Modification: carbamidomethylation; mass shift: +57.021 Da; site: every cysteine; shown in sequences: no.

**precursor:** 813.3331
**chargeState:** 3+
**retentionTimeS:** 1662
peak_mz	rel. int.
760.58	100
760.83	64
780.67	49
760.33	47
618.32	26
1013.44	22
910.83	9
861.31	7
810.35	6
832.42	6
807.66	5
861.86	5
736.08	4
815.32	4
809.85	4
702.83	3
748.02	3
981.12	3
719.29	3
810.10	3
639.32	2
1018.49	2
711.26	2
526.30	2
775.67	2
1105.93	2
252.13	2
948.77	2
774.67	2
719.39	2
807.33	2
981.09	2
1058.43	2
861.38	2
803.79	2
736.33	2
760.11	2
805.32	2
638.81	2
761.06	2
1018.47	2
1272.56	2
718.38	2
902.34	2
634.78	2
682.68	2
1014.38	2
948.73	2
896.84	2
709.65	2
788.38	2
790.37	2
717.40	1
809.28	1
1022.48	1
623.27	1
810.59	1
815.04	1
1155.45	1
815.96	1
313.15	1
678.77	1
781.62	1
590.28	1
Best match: KVLS[+79.9663]DS[+79.9663]EDEEKDADVPGTSTR 0.90
PTMs: phosphorylation on S4 and phosphorylation on S6; Mass error: -6.6 ppm; Cleavages seen: 8 of 20; Precursor neutral mass: 2436.977 Da; Residues whose order the peaks leave open: L3-D5, S6-D8, E9-K11, D12-A13, P16-R21
Peak assignments: {"y6": 618.32, "y7": 717.40, "y8": 832.42, "y10": 1018.49, "y13++": 702.83, "y19++": 1105.93, "y20++": 1155.45, "b5": 623.27, "b13++": 803.79, "b14++": 861.31, "b15++": 910.83, "y5-H2O++": 252.13, "b12-H3PO4++": 719.29, "b15-H3PO4++": 861.86, "b15-NH3++": 902.34, "precursor-H3PO4+++": 780.67, "precursor-H2O+++": 807.33, "precursor-NH3+++": 807.66}

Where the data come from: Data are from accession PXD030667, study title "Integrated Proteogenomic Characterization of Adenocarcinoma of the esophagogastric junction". Origin (species): Homo sapiens. Digestion: trypsin. Recorded on autoflex.